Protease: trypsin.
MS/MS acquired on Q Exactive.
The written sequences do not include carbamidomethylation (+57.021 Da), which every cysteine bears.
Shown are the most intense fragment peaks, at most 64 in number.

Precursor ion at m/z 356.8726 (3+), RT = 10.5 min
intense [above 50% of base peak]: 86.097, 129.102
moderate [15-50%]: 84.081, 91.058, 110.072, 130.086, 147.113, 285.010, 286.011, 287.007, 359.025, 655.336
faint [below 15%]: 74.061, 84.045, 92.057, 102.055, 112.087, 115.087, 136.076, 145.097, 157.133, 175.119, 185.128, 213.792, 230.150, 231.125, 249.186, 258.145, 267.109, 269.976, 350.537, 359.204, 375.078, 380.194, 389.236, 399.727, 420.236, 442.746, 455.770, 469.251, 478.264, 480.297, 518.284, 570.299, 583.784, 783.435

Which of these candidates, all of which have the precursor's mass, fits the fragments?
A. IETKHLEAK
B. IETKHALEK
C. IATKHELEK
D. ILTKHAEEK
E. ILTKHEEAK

C: IATKHELEK.

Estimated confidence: 0.99
What each peak is: 74.06 = y1^2, 84.05 = immonium E-18, 84.08 = immonium K-17, 86.10 = immonium L/I, 102.06 = immonium E, 110.07 = immonium H, 129.10 = y1-18, 130.09 = y1-17, 147.11 = y1, 157.13 = a2, 185.13 = b2, 258.15 = y2-18, 380.19 = internal-HEL, 389.24 = y3, 442.75 = y7^2, 478.26 = y8^2, 518.28 = y4, 655.34 = y5, 783.44 = y6